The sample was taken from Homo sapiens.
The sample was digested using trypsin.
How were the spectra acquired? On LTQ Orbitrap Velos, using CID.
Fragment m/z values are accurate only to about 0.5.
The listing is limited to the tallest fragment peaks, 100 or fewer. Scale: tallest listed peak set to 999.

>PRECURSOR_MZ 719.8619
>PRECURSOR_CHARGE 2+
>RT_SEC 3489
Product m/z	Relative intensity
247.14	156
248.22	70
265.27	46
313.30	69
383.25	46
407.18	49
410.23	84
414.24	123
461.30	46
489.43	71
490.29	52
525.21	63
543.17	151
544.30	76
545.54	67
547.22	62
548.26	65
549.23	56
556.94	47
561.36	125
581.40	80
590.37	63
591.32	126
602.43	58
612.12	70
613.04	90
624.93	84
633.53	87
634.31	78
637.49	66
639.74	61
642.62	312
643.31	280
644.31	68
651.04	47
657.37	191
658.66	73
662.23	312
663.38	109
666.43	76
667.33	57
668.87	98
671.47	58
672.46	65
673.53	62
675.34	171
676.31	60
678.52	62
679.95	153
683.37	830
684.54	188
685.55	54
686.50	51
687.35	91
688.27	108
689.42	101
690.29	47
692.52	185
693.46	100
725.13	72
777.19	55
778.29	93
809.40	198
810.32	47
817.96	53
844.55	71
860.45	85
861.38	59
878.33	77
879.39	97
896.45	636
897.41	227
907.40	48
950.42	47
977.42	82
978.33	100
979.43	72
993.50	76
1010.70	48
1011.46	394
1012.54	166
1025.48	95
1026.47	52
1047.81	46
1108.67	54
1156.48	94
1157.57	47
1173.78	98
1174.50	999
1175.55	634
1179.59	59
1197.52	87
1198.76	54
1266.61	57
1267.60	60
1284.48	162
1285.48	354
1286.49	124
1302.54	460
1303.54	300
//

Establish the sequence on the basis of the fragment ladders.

The neutral mass is 1437.709 Da for the 2+ precursor at m/z 719.8619.

y fragments, read from the C-terminus, starting with one water and one proton (19.018):
y(n) 414.24: +395.22 = a gap of unknown composition
y(n) 561.36: +147.12 = F
y(n) 662.23: +100.87 = T
y(n) 809.40: +147.17 = F
y(n) 896.45: +87.05 = S
y(n) 1011.46: +115.01 = D
y(n) 1174.50: +163.04 = Y
y(n) 1302.54: +128.04 = K/Q
Taking the last y ion from MH+ leaves 136.18 = a gap of unknown composition

b ladder, read from the N-terminal end, beginning with a proton (1.007):
b2 265.27: +264.26 = a mass that would fit T + Y
b4 543.17: +277.90 = a mass that would fit D + Y, or F + M, or M + M(+15.99)
b(n) 878.33: +335.16 = a gap of unknown composition
b(n) 1025.48: +147.15 = F
b(n) 1197.52: +172.04 = a mass that would fit A + T, or D + G
b(n) 1284.48: +86.96 = S
Difference between MH+ less water and the last b ion: 136.23 = a gap of unknown composition

Partial sequence: [136.18](K/Q)YDSFTF[172.04]S[136.23].

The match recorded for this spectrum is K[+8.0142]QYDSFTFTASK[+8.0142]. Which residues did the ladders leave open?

K[+8.0142] weighs 136.109, for the gap of 136.18.
TA weighs 172.085, for the gap of 172.04.
K[+8.0142] weighs 136.109, for the gap of 136.23.
The whole peptide comes to 1437.711 Da, against 1437.709 measured.

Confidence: 0.99
Ions assigned:
| m/z | ion |
|---|---|
| 414.24 | y4 |
| 561.36 | y5 |
| 662.23 | y6 |
| 809.40 | y7 |
| 896.45 | y8 |
| 1011.46 | y9 |
| 1174.50 | y10 |
| 1302.54 | y11 |
| 265.27 | b2 |
| 543.17 | b4 |
| 878.33 | b7 |
| 1025.48 | b8 |
| 1197.52 | b10 |
| 1284.48 | b11 |
| 879.39 | y8-NH3 |
| 993.50 | y9-H2O |
| 1156.48 | y10-H2O |
| 1285.48 | y11-NH3 |
| 247.14 | b2-H2O |
| 410.23 | b3-H2O |
| 525.21 | b4-H2O |
| 860.45 | b7-H2O |
| 1179.59 | b10-H2O |
| 1266.61 | b11-H2O |
| 1267.60 | b11-NH3 |
| 642.62 | b11++ or y11-H2O++ |
| 663.38 | y6 isotope |
| 810.32 | y7 isotope |
| 897.41 | y8 isotope |
| 1012.54 | y9 isotope |
| 1026.47 | b8 isotope |
| 1175.55 | y10 isotope |
| 1286.49 | y11-NH3 isotope |
| 1303.54 | y11 isotope |